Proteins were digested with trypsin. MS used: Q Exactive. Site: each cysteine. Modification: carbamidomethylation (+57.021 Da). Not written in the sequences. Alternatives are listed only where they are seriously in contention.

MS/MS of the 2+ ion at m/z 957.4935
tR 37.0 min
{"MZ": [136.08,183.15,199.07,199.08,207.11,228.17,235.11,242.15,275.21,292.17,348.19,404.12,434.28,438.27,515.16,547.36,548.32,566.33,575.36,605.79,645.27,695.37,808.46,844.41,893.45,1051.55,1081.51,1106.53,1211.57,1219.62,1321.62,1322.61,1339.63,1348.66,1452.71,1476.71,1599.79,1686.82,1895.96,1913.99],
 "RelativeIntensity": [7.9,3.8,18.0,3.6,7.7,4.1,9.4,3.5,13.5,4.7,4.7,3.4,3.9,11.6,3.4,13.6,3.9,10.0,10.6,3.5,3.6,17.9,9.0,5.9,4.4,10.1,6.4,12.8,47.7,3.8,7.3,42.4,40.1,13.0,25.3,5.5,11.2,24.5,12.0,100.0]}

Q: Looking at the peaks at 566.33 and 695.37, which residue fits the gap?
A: A residue mass of 129.04, that of glutamate (E), matches the observed gap of 129.04.

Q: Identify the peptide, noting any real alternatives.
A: KVSFIQCNEIEQYKK (confidence 99%)

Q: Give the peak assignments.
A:
  136.08 imm Y
  207.11 int SF-CO
  228.17 b2
  235.11 int SF
  242.15 int IQ
  275.21 y2
  292.17 int YK
  348.19 int SFI
  404.12 int CNE
  438.27 y3
  547.36 a5
  548.32 y4-H2O
  566.33 y4
  575.36 b5
  695.37 y5
  808.46 y6
  893.45 y14++
  1051.55 y8
  1106.53 b9
  1211.57 y9
  1219.62 b10
  1321.62 y10-H2O
  1322.61 y10-NH3
  1339.63 y10
  1348.66 b11
  1452.71 y11
  1476.71 b12
  1599.79 y12
  1686.82 y13
  1913.99 precursor

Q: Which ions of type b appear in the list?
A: b2, b5, b9, b10, b11 and b12.

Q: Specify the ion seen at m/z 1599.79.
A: m/z 1599.79 is due to y12, that is, the last 12 residues (FIQCNEIEQYKK), charge 1+.

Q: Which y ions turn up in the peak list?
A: y2, y3, y4, y5, y6, y8, y9, y10, y11, y12, y13 and y14.